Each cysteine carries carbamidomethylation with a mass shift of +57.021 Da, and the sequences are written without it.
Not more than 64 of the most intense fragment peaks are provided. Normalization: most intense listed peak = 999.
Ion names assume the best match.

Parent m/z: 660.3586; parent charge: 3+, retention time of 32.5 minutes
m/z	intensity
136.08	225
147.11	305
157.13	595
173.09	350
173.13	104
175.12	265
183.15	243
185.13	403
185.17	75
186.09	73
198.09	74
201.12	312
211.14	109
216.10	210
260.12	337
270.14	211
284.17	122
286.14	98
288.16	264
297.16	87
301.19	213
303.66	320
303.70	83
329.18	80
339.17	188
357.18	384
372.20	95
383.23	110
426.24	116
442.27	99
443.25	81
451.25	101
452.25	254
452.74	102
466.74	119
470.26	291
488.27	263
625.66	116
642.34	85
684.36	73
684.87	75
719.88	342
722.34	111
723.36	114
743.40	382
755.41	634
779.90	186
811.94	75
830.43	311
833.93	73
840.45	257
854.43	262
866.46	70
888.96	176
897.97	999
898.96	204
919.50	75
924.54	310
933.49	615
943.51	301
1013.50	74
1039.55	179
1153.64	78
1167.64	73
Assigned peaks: 147.11 = y1 +K | 284.17 = y2 +H | 426.24 = y4 +AA | 854.43 = y8 | 1039.55 = y10 +GK | 1167.64 = y11 +K | 684.36 = y13²⁺ +AE | 755.41 = y15²⁺ +AA | 811.94 = y16²⁺ +L | 840.45 = y17²⁺ +G | 897.97 = y18²⁺ +D | 933.49 = y19²⁺ +A | 185.13 = b2 +IA | 357.18 = b4 +DG | 470.26 = b5 +L | 719.88 = b15²⁺ | 888.96 = y18-H2O²⁺ | 339.17 = b4-H2O | 452.25 = b5-H2O | 157.13 = a2 | 329.18 = a4 | 286.14 = internal DGL | 684.87 = y13²⁺ M+1
Peptide: IADGLAAAEKGKAELDAAHK - secure
Modifications: none
Formula: C85H143N25O29
Mass error: +2.8 ppm
Explained intensity: 48%
Backbone bonds with an ion: 13 of 19
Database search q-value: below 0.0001

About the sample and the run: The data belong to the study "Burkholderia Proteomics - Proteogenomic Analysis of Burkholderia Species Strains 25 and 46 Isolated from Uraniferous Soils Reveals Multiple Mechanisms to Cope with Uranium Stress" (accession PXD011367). Derived from Burkholderia sp. H5.7(2011). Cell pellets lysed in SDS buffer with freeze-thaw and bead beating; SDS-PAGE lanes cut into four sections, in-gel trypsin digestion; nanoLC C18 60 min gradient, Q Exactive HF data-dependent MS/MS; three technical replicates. Sample conditions: strain: SRS-46; genome: SAMN08567954; material: cells; treatment: uranyl nitrate; dose: 1000 µM uranium; time: 1 day; medium: 4 M medium with 0.04% yeast extract. Digestion protease: trypsin.